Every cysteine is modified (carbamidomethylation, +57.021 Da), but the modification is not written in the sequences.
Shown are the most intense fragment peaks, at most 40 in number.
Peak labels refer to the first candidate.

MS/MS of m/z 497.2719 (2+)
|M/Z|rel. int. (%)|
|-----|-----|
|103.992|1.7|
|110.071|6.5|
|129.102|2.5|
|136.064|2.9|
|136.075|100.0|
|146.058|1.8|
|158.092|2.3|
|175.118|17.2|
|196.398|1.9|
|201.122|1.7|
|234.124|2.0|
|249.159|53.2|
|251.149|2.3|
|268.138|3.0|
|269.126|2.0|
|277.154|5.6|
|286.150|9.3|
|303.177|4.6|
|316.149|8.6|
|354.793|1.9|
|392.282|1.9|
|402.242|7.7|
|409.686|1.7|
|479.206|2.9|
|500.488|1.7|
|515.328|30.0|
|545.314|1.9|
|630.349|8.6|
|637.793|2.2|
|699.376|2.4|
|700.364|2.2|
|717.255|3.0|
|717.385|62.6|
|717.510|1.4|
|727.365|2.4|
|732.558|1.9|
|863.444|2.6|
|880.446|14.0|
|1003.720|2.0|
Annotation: Y immonium 136.075, y1-NH3 158.092, y1 175.118, a2 249.159, b2 277.154, y2-NH3 286.150, y2 303.177, internal SDL 316.149, y3 402.242, b4 479.206, y4 515.328, y5 630.349, y6-H2O 699.376, y6-NH3 700.364, y6 717.385, y7 880.446
Proposed sequence: LYSDLVQR
Probability correct: 0.99
Molecular formula: C44H72N12O14
Theoretical neutral mass: 992.5291 Da
Bonds covered: 7 of 7
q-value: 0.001
Precursor neutral mass: 992.529 Da
Stretches of unproven order: none

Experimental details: organism=Saccharomycopsis capsularis. The sample: strain: CBS5638; material: cells; time: 3 days (vegetative growth); medium: YPD agar. Protease used: trypsin. Instrument and fragmentation method: Q Exactive, HCD.